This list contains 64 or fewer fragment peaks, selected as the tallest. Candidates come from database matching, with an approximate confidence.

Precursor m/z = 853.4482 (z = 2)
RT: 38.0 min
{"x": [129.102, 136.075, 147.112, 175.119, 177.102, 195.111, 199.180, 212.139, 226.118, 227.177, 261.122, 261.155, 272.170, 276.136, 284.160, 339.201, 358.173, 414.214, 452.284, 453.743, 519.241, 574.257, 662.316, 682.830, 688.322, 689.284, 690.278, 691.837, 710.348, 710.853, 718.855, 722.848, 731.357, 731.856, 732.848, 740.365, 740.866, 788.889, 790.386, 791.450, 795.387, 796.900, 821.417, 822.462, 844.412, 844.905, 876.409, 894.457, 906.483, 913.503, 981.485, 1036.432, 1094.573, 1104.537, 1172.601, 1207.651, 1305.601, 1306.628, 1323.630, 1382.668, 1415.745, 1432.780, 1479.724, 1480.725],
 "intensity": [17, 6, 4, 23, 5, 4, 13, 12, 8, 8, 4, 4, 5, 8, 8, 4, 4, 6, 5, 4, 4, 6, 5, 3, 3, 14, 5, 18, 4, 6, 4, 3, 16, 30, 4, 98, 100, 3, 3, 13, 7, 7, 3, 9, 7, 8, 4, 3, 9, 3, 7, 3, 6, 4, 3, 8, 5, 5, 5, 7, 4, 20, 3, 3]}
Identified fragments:
| m/z | ion |
|---|---|
| 175.119 | y1 |
| 791.450 | y6 |
| 906.483 | y7 |
| 453.743 | y7^2 |
| 1382.668 | y11 |
| 691.837 | y11^2 |
| 1479.724 | y12 |
| 740.365 | y12^2 |
| 796.900 | y13^2 |
| 227.177 | b2 |
| 1104.537 | y9-H2O |
| 682.830 | y11-H2O^2 |
| 731.357 | y12-H2O^2 |
| 731.856 | y12-NH3^2 |
| 199.180 | a2 |
| 195.111 | internal-PP |
| 261.122 | internal-PY |
| 136.075 | immonium Y |
| 740.866 | y12^2 13C |
| 1480.725 | y12 13C |
Rank 1: IIPPYTDDAFEIRR
Posterior probability: 0.90
Calculated monoisotopic mass: 1704.8835 Da
Precursor mass error: -1.0 ppm
Intensity explained: 58%
Backbone bonds with an ion: 6 of 13
Neutral mass: 1704.882 Da
Stretches of unproven order: P4-D7, A9-R13

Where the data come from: Sample conditions: run type: standard. Peptides were fragmented with HCD. Sample: chemically synthesised peptides.